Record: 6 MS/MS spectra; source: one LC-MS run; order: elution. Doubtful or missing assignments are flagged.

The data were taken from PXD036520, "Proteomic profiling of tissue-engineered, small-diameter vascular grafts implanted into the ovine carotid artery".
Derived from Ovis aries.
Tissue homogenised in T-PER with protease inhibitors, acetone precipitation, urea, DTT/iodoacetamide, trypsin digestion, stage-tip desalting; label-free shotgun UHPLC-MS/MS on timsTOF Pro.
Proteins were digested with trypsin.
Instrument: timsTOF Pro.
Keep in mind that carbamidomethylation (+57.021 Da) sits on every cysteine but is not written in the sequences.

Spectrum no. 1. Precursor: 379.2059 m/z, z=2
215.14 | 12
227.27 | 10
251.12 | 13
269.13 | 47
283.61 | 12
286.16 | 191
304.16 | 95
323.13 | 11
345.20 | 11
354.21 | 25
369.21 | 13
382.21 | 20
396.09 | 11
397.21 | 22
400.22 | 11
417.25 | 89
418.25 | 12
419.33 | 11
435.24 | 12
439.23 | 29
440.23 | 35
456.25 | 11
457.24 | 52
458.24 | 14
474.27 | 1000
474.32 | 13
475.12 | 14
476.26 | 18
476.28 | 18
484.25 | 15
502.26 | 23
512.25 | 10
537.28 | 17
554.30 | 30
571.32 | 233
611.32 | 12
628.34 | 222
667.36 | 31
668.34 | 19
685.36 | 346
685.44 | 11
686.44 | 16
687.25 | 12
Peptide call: unknown
Observed mass: 756.397 Da

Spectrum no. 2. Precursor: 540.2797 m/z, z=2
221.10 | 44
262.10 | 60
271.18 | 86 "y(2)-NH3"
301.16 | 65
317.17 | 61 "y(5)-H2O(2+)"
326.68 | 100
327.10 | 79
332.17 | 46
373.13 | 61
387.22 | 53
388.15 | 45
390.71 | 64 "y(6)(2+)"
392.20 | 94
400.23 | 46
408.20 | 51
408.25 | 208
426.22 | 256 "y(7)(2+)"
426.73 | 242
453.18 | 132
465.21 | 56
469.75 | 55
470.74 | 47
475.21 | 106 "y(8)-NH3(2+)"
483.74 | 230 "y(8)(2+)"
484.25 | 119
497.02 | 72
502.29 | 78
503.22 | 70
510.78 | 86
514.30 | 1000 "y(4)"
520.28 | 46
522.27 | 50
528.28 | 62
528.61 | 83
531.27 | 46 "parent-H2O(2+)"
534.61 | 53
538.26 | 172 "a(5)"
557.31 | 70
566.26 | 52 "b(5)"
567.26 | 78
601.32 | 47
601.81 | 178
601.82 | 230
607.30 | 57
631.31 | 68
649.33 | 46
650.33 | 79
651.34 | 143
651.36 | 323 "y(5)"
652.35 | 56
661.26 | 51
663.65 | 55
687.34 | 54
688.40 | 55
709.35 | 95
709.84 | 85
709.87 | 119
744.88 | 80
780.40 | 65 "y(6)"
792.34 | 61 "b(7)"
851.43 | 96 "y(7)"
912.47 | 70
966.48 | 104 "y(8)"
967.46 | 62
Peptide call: IDAEHPELR [99%]
Elemental formula: C46H74N14O16
Monoisotopic mass: 1078.5407 Da
Observed mass: 1078.545 Da

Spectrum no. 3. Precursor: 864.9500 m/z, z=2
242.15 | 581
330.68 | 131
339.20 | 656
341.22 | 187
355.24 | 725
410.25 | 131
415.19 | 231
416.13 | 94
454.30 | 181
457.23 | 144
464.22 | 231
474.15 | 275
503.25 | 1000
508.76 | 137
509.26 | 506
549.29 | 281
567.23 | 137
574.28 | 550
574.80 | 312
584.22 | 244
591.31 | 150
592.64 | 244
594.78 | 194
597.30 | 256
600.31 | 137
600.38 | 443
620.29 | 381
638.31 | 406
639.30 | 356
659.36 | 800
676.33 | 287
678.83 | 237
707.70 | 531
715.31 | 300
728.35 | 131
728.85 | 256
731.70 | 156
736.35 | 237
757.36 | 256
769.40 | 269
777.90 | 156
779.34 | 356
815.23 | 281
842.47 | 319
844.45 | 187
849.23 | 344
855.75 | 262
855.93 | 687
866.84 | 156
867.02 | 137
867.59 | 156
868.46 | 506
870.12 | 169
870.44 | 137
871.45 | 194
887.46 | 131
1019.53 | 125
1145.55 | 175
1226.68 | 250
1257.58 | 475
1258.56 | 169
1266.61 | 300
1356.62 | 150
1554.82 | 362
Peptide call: no peptide assigned
Observed mass: 1727.885 Da

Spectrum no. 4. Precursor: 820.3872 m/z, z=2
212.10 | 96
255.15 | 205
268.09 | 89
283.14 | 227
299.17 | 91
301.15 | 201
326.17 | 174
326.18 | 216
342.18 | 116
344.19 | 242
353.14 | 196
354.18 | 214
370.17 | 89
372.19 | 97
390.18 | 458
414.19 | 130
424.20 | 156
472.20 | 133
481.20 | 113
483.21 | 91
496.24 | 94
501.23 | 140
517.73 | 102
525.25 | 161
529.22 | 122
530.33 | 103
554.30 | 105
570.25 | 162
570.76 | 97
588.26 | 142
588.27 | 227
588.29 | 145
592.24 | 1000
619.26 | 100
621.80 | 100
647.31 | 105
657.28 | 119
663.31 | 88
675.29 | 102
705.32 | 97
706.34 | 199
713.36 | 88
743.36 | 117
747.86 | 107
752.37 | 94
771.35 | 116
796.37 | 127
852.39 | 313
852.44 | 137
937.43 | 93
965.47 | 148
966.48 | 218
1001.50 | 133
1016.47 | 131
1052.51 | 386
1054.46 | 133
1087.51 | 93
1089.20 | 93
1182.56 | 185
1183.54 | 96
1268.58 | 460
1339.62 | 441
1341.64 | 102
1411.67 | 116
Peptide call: unassigned
Observed mass: 1638.760 Da

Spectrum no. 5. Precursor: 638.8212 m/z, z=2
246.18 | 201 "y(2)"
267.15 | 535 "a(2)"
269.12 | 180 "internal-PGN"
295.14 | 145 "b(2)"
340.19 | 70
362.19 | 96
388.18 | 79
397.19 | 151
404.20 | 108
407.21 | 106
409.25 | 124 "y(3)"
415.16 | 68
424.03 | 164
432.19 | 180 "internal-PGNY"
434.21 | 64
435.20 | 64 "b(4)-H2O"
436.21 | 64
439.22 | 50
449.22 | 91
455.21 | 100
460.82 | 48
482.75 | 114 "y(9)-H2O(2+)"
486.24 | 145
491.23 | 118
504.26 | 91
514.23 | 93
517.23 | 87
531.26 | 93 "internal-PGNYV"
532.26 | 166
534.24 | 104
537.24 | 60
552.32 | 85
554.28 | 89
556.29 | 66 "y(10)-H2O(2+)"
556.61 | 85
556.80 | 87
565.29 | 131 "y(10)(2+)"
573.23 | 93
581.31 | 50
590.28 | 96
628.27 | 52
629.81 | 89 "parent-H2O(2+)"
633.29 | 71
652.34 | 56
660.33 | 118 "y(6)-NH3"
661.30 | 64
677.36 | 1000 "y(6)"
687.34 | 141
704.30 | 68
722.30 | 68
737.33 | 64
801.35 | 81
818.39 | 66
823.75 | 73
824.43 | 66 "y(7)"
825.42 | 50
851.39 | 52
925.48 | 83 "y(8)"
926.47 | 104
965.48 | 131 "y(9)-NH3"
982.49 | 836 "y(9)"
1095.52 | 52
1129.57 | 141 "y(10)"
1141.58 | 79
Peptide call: FFGTFPGNYVK [99%]
Elemental formula: C64H85N13O15
Monoisotopic mass: 1275.6288 Da
Source protein: Sorbin and SH3 domain containing 2 (SORBS2, A0AC11E631)
Taxon: Ovis aries
Observed mass: 1275.628 Da

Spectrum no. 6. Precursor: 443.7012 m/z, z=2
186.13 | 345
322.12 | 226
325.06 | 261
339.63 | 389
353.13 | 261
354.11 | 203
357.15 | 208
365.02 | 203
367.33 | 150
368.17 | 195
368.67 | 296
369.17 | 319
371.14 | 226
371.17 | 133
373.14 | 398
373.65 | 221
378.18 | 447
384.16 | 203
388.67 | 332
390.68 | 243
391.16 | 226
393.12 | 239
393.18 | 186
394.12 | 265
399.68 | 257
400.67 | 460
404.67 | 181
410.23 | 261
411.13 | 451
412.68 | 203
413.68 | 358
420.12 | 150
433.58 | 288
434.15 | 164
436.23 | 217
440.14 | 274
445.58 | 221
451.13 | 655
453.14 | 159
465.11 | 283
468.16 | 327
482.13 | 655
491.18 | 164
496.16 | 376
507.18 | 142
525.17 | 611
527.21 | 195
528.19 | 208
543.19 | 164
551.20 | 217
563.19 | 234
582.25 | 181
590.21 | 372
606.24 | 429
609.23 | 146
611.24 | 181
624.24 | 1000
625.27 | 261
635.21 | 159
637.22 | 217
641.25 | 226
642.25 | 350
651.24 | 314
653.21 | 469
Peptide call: not identified
Observed mass: 885.388 Da